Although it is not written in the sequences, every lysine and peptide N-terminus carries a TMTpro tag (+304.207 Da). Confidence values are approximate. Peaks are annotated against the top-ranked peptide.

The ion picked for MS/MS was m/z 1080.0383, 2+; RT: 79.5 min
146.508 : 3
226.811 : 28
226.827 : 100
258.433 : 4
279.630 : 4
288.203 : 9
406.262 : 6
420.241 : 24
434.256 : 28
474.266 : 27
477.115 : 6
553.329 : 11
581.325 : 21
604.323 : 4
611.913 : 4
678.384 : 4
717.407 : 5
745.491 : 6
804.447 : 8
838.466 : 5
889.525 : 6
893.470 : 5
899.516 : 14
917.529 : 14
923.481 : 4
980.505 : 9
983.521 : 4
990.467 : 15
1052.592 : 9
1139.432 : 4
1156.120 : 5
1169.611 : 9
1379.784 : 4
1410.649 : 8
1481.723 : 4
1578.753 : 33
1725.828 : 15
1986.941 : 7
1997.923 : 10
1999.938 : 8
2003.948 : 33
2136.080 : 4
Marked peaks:
y14: 1578.753
b1: 434.256
y4: 474.266
b2: 581.325
y15: 1725.828
y8: 990.467
a2: 553.329
y2: 288.203
b8: 1169.611
y12: 1410.649
a1: 406.262
b6: 893.470
b3: 678.384
y13: 1481.723
Assignment: EFPAGSYLWSQDGEIR
Estimated confidence: 99%
Modified residues: only the fixed ones; Matched intensity: 37%; Neutral mass: 2158.062 Da; Order not fixed by the main ion series: G5-S6, Y7-L8, W9-D12, G13-E14, I15-R16

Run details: Digest: trypsin. The mass spectrometer was Orbitrap Fusion Lumos.